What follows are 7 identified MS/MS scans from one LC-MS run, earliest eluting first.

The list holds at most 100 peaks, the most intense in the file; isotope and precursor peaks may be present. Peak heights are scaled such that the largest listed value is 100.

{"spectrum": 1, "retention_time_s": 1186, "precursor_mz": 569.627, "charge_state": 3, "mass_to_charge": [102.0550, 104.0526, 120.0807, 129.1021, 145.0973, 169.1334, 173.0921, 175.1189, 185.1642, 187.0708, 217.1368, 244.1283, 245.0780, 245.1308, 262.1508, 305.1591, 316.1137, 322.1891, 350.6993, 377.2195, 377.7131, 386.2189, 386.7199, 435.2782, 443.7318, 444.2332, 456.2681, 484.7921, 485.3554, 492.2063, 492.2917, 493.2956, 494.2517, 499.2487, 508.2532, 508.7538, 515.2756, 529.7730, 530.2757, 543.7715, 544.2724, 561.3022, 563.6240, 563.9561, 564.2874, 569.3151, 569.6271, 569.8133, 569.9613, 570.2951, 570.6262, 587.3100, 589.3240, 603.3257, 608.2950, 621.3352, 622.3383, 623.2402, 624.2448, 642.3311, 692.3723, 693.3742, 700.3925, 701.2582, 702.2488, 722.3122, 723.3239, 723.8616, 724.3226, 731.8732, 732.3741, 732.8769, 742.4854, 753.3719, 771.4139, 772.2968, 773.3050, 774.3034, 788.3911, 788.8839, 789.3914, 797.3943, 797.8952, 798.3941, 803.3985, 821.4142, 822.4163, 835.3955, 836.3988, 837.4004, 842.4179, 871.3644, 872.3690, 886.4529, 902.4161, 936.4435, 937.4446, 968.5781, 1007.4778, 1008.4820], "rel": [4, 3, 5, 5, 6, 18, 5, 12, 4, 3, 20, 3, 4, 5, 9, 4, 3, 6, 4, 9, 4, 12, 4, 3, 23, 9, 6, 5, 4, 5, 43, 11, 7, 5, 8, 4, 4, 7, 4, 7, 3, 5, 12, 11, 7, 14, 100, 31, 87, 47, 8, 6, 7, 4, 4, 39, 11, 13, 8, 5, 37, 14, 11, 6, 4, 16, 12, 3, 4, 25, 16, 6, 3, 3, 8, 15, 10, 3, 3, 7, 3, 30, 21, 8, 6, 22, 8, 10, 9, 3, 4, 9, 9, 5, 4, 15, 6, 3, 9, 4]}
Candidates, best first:
1. LMNRGKADEAEGLFR: confident
Ions assigned: y1 +R = 175.12; y2 +F = 322.19; y4 +GL = 492.29; y5 +E = 621.34; y6 +A = 692.37; y7 +E = 821.41; y8 +D = 936.44; y9 +A = 1007.48; y13^2 = 731.87; y14^2 +M = 797.39; b2 +LM = 245.13; b4 +NR = 515.28; b6 +GK = 700.39; b6^2 = 350.70; b7^2 +A = 386.22; b8 +D = 886.45; b8^2 = 443.73; b9^2 +E = 508.25; b10^2 +A = 543.77; b11^2 +E = 608.30; y2-NH3 = 305.16; y5-H2O = 603.33; y7-H2O = 803.40; y14-H2O^2 = 788.39; y14-NH3^2 = 788.88; b9-H2O^2 = 499.25; a2 = 217.14; parent-H2O^3 = 563.62; parent^3 = 569.63; int AD = 187.07; int DE = 245.08; int ADE = 316.11; int NRGK = 456.27; immonium E = 102.06; immonium M = 104.05; immonium F = 120.08; b7^2 13C = 386.72; b8^2 13C = 444.23; y4 13C = 493.30; b9^2 13C = 508.75; b10^2 13C = 544.27; parent-H2O^3 13C = 563.96; parent-H2O^3 13C2 = 564.29; parent^3 13C = 569.96; parent^3 13C2 = 570.30; parent^3 13C3 = 570.63; y5 13C = 622.34; y6 13C = 693.37; y13^2 13C = 732.37; y13^2 13C2 = 732.88; y14-NH3^2 13C = 789.39; y14^2 13C = 797.90; y14^2 13C2 = 798.39; y7 13C = 822.42; y8 13C = 937.44; y9 13C = 1008.48

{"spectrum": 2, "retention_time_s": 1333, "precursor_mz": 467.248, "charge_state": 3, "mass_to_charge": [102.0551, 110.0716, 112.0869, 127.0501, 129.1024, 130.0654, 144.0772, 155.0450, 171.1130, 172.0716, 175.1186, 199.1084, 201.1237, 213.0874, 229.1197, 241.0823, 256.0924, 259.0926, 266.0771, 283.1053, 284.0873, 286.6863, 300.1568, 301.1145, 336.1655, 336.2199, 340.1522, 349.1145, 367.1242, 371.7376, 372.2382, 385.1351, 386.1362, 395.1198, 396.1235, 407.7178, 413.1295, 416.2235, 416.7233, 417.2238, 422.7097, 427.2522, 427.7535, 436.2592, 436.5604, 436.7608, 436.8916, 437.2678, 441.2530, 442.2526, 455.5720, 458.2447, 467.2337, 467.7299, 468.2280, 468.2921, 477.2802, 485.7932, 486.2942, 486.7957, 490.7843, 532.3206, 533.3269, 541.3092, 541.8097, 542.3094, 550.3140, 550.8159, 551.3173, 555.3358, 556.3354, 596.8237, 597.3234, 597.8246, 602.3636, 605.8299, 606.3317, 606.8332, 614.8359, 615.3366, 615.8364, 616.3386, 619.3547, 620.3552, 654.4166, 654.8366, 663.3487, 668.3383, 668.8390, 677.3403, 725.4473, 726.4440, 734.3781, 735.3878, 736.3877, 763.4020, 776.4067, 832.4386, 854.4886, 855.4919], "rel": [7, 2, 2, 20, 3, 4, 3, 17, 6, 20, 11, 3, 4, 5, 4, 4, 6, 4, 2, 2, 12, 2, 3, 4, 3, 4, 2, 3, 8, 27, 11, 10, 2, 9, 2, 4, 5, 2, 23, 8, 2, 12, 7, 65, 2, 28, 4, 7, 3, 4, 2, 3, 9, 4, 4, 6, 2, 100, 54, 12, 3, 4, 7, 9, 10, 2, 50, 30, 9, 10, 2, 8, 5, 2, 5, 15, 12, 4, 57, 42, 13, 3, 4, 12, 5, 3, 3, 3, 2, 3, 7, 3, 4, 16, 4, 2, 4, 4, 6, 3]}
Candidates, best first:
1. GNEEVEAVLQRR: confident
Ions assigned: y1 +R = 175.12; y4^2 +LQR = 286.69; y5^2 +V = 336.22; y6^2 +A = 371.74; y7^2 +E = 436.26; y8^2 +V = 485.79; y9^2 +E = 550.31; y10^2 +E = 614.84; b2 +GN = 172.07; b3 +E = 301.11; y3-NH3 = 442.25; y4-NH3 = 555.34; y6-NH3 = 725.45; y7-NH3 = 854.49; y7-H2O^2 = 427.25; y8-NH3^2 = 477.28; y9-H2O^2 = 541.31; y10-H2O^2 = 605.83; y11-NH3^2 = 663.35; b2-NH3 = 155.05; b3-H2O = 283.11; b3-NH3 = 284.09; b4-NH3 = 413.13; a2 = 144.08; int AV = 171.11; int EV-CO = 201.12; int EV = 229.12; int EE-H2O = 241.08; int EE = 259.09; int VEA = 300.16; immonium E = 102.06; immonium R-NH3 = 112.09; y6^2 13C = 372.24; y7-H2O^2 13C = 427.75; y7^2 13C = 436.76; y8^2 13C = 486.29; y8^2 13C2 = 486.80; y9-H2O^2 13C = 541.81; y9-H2O^2 13C2 = 542.31; y9^2 13C = 550.82; y9^2 13C2 = 551.32; y4-NH3 13C = 556.34; y10-H2O^2 13C = 606.33; y10-H2O^2 13C2 = 606.83; y10^2 13C = 615.34; y10^2 13C2 = 615.84; y10^2 13C3 = 616.34; y6-NH3 13C = 726.44; y7-NH3 13C = 855.49

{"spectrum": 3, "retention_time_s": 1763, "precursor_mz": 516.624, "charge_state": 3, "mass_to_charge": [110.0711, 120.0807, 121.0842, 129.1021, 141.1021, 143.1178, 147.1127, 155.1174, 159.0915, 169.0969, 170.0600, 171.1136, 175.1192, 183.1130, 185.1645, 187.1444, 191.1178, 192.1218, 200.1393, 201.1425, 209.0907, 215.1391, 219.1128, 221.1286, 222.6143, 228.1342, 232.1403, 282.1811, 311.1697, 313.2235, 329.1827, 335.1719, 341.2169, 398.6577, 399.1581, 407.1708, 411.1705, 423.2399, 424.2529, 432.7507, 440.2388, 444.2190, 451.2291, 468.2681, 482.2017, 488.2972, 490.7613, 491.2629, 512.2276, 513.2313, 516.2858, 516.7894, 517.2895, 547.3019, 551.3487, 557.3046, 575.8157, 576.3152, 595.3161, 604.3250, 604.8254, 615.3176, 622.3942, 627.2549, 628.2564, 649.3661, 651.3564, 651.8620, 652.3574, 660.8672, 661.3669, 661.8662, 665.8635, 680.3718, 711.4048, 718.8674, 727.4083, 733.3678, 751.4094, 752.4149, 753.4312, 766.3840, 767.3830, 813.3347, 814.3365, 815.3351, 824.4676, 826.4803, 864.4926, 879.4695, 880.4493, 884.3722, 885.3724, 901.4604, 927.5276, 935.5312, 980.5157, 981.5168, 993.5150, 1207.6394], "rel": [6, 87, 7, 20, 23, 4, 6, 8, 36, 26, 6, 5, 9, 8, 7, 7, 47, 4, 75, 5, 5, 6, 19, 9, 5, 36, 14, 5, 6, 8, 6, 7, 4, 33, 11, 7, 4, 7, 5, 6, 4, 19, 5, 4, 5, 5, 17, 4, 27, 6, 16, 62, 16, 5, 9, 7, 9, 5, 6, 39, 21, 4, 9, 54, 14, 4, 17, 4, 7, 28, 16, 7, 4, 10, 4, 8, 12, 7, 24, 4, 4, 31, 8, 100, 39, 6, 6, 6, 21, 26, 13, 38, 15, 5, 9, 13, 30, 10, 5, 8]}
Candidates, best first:
1. NIIGGLTLDYNKAR: confident
Ions assigned: y1 +R = 175.12; y4 +NKA = 488.30; y5 +Y = 651.36; y6 +D = 766.38; y7 +L = 879.47; y7^2 = 440.24; y8 +T = 980.52; y8^2 = 490.76; y9^2 +L = 547.30; y10^2 +G = 575.82; y11 +G = 1207.64; y11^2 = 604.33; y12^2 +I = 660.87; b2 +NI = 228.13; b3 +I = 341.22; y11-H2O^2 = 595.32; a2 = 200.14; a3 = 313.22; int GGLT = 329.18; a2 13C = 201.14; y8^2 13C = 491.26; y10^2 13C = 576.32; y11^2 13C = 604.83; y5 13C = 652.36; y12^2 13C = 661.37; y12^2 13C2 = 661.87; y6 13C = 767.38; y8 13C = 981.52
Likely co-fragmented peptide: IWDAHTVGILPDGR (3+), giving y2 = 232.14; y4 = 444.22; y5 = 557.30; y7 = 727.41; y8 = 826.48; y9 = 927.53; b9 = 993.52

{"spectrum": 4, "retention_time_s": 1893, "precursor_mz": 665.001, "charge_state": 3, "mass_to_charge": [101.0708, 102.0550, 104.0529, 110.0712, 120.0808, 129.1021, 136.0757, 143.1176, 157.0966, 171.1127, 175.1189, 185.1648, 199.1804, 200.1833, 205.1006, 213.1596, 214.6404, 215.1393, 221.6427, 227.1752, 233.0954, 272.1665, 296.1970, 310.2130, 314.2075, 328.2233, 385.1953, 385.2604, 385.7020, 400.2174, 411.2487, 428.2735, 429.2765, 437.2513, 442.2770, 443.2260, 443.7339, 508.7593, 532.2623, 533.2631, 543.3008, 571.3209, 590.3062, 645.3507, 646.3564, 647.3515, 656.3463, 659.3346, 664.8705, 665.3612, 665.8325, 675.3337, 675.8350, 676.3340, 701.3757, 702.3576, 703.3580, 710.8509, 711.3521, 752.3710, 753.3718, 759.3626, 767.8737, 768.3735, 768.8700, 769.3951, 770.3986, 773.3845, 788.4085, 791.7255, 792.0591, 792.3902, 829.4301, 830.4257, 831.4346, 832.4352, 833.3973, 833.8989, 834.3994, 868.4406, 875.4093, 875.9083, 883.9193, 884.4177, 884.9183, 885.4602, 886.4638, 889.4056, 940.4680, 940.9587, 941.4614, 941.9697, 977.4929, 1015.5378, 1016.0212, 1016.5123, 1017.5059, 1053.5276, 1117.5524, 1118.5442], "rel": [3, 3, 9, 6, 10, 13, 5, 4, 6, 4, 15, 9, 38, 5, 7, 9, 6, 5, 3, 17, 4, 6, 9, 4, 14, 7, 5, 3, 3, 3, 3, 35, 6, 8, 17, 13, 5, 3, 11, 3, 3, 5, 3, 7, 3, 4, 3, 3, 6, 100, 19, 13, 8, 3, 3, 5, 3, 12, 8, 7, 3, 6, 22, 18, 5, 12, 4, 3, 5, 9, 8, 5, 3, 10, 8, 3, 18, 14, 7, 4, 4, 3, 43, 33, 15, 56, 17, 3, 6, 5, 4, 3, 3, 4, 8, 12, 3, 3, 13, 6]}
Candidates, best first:
1. LLTMNAGNYFVPEDPRR: confident
Ions assigned: y1 +R = 175.12; y3 +PR = 428.27; y3^2 = 214.64; y4 +D = 543.30; y6 +PE = 769.40; y8 +FV = 1015.54; y11^2 +GNY = 675.33; y12^2 +A = 710.85; y13^2 +N = 767.87; y14^2 +M = 833.40; y15^2 +T = 883.92; y16^2 +L = 940.47; b2 +LL = 227.18; b3 +T = 328.22; y3-NH3 = 411.25; y6-NH3 = 752.37; y13-NH3^2 = 759.36; y15-NH3^2 = 875.41; b3-H2O = 310.21; a2 = 199.18; parent-NH3^3 = 659.33; int TM-CO = 205.10; int LT = 215.14; int TM = 233.10; immonium E = 102.06; immonium M = 104.05; immonium F = 120.08; immonium Y = 136.08; a2 13C = 200.18; y3 13C = 429.28; y11^2 13C = 675.84; y11^2 13C2 = 676.33; y12^2 13C = 711.35; y6-NH3 13C = 753.37; y13^2 13C = 768.37; y13^2 13C2 = 768.87; y6 13C = 770.40; y14^2 13C = 833.90; y14^2 13C2 = 834.40; y15-NH3^2 13C = 875.91; y15^2 13C = 884.42; y15^2 13C2 = 884.92

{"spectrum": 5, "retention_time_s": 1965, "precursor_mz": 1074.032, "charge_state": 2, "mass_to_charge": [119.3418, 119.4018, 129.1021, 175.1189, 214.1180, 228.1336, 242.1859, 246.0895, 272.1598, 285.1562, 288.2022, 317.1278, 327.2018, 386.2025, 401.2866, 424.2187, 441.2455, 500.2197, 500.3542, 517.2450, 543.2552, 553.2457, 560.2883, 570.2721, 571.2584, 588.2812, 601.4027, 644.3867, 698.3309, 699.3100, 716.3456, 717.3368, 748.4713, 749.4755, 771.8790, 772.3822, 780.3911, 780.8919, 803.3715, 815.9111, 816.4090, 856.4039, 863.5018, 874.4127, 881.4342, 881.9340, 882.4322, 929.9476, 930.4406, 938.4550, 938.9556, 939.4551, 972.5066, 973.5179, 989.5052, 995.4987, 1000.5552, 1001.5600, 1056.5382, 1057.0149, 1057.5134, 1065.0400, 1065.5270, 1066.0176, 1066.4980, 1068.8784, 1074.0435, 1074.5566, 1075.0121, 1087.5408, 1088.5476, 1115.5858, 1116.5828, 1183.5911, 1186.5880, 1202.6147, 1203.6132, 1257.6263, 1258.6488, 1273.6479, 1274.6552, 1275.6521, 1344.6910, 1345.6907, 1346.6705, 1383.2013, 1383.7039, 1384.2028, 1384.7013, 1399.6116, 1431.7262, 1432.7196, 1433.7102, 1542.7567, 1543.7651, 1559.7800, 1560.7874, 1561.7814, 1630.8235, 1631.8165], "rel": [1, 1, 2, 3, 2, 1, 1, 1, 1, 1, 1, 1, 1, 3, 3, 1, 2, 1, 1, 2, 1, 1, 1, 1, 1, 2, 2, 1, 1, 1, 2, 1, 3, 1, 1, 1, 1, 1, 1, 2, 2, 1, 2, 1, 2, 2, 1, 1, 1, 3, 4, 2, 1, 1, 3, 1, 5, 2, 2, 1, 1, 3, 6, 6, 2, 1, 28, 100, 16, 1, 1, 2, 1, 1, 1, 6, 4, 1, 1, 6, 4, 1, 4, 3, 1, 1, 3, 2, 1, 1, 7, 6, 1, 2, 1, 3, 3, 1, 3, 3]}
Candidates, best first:
1. TGINMAQSAASDHDFTVLIR: confident
Ions assigned: y1 +R = 175.12; y2 +I = 288.20; y3 +L = 401.29; y4 +V = 500.35; y5 +T = 601.40; y6 +F = 748.47; y7 +D = 863.50; y8 +H = 1000.56; y9 +D = 1115.59; y10 +S = 1202.61; y11 +A = 1273.65; y12 +A = 1344.69; y13 +S = 1431.73; y14 +Q = 1559.78; y14^2 = 780.39; y15 +A = 1630.82; y15^2 = 815.91; y16^2 +M = 881.43; y17^2 +N = 938.46; b3 +TGI = 272.16; b4 +N = 386.20; b5 +M = 517.25; b6 +A = 588.28; b7 +Q = 716.35; b8 +S = 803.37; b9 +A = 874.41; b14 = 1399.61; b18^2 = 930.44; y14-NH3 = 1542.76; y14-NH3^2 = 771.88; b5-NH3 = 500.22; b6-H2O = 570.27; b6-NH3 = 571.26; b7-H2O = 698.33; b7-NH3 = 699.31; b9-H2O = 856.40; a6 = 560.29; parent-H2O^2 = 1065.04; parent-NH3^2 = 1065.53; int IN = 228.13; int NM = 246.09; int GIN = 285.16; int NMA = 317.13; y6 13C = 749.48; y14-NH3^2 13C = 772.38; y14^2 13C = 780.89; y15^2 13C = 816.41; y16^2 13C = 881.93; y16^2 13C2 = 882.43; y17^2 13C = 938.96; y17^2 13C2 = 939.46; y8 13C = 1001.56; y9 13C = 1116.58; y10 13C = 1203.61; y11 13C = 1274.66; y11 13C2 = 1275.65; y12 13C = 1345.69; y13 13C = 1432.72; y14-NH3 13C = 1543.77; y14 13C = 1560.79; y14 13C2 = 1561.78; y15 13C = 1631.82

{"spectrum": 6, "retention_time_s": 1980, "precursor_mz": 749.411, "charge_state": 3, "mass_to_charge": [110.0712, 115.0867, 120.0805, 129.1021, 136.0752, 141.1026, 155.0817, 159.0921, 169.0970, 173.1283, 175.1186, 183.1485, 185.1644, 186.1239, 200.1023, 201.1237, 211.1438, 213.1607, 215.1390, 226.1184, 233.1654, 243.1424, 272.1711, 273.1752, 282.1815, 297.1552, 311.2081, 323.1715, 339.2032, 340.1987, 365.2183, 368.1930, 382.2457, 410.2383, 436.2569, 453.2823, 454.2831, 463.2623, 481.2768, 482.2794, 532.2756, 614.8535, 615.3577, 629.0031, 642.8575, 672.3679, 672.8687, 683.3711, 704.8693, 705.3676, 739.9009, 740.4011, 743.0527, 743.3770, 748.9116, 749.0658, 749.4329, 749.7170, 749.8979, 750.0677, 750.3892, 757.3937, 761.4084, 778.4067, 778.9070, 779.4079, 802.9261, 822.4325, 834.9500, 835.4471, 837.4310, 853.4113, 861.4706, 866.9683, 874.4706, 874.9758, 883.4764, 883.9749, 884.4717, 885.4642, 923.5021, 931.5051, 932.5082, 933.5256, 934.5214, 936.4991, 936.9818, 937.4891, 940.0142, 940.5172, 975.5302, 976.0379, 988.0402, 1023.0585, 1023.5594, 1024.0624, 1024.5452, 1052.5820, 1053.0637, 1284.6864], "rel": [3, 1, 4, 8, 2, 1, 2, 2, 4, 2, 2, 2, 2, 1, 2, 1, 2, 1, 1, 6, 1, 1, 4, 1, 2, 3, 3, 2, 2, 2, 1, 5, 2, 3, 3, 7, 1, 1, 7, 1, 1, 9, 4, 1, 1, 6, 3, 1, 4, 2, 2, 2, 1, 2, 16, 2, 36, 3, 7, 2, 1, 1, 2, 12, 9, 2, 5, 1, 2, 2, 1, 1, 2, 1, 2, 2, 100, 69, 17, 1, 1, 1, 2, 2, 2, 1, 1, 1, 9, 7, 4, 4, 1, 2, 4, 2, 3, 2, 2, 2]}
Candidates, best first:
1. AAGPALPIPDDLPSRELVGTTR: fairly confident
Ions assigned: y1 +R = 175.12; y11^2 = 614.85; y12^2 +D = 672.37; y14^2 +PD = 778.41; y15^2 +I = 834.95; y16^2 +P = 883.48; y17^2 +L = 940.01; y18^2 +A = 975.53; y20^2 +GP = 1052.58; b3 +AAG = 200.10; b4 +P = 297.16; b5 +A = 368.19; b6 +L = 481.28; y16-H2O^2 = 874.47; y17-NH3^2 = 931.51; b6-H2O = 463.26; a2 = 115.09; a5 = 340.20; a6 = 453.28; int PA-CO = 141.10; int GP = 155.08; int PA = 169.10; int LP-CO = 183.15; int LV-CO = 185.16; int LP = 211.14; int LV = 213.16; int AGP = 226.12; int PAL = 282.18; int GPAL = 339.20; a6 13C = 454.28; b6 13C = 482.28; y11^2 13C = 615.36; y12^2 13C = 672.87; y14^2 13C = 778.91; y14^2 13C2 = 779.41; y15^2 13C = 835.45; y16-H2O^2 13C = 874.98; y16^2 13C = 883.97; y16^2 13C2 = 884.47; y17^2 13C = 940.52; y18^2 13C = 976.04

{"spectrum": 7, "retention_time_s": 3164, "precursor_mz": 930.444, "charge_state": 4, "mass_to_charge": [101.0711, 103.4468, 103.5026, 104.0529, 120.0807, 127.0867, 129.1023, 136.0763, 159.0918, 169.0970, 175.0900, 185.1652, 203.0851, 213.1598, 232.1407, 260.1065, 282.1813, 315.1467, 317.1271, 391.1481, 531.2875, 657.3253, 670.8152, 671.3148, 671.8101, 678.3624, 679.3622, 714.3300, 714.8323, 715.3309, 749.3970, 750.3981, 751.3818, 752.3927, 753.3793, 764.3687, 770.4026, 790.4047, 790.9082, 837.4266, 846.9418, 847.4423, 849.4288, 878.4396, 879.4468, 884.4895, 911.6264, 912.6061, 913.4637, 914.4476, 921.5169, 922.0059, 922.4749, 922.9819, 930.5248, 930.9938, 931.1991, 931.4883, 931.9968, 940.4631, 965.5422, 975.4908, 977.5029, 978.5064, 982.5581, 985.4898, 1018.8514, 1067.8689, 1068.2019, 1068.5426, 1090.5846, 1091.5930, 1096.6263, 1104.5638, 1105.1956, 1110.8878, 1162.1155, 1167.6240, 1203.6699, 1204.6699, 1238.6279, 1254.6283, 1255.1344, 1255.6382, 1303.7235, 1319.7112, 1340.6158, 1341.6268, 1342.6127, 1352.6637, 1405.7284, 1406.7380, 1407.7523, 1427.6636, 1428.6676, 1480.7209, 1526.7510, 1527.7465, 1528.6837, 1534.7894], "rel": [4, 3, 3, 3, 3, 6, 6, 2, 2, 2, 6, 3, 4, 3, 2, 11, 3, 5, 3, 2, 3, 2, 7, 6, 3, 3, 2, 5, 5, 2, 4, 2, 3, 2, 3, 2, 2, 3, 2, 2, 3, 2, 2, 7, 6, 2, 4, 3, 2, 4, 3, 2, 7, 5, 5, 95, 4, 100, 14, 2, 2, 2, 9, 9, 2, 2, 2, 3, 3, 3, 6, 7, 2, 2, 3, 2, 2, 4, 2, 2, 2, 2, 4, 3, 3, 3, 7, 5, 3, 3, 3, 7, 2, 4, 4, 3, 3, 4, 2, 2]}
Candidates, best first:
1. AMGMQFMDDAIWQKLQQGIVSPEEAYMKCIEK: fairly confident
Ions assigned: y6 = 751.38; y7 +Y = 914.45; y8 +A = 985.49; y11 +PEE = 1340.62; y11^2 = 670.82; y12 +S = 1427.66; y12^2 = 714.33; y13 +V = 1526.75; y21^2 = 1254.63; b2 +AM = 203.09; b3 +G = 260.11; b4 +M = 391.15; y1-H2O = 129.10; a2 = 175.09; int GMQ = 317.13; immonium Q = 101.07; immonium M = 104.05; immonium F = 120.08; immonium Y = 136.08; immonium W = 159.09; y11^2 13C = 671.31; y12^2 13C = 714.83; y12^2 13C2 = 715.33; y21^2 13C = 1255.13; y21^2 13C2 = 1255.64; y11 13C = 1341.63; y12 13C = 1428.67; y13 13C = 1527.75
Likely co-fragmented peptide: VLNGASDLLVEAFGEIGR (2+), giving b2 = 213.16; y2 = 232.14; y5 = 531.29; b7 = 657.33; y6 = 678.36; y7 = 749.40; b8 = 770.40; y8 = 878.44; y9 = 977.50; b10 = 982.56; y10 = 1090.58; y11 = 1203.67; y13 = 1405.73

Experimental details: The sample material stems from Akkermansia muciniphila ATCC BAA-835. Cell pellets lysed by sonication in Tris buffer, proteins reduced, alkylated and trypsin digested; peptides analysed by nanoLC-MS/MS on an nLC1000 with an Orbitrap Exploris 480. For digestion, trypsin was used. Data were collected with HCD fragmentation on Orbitrap Exploris 480.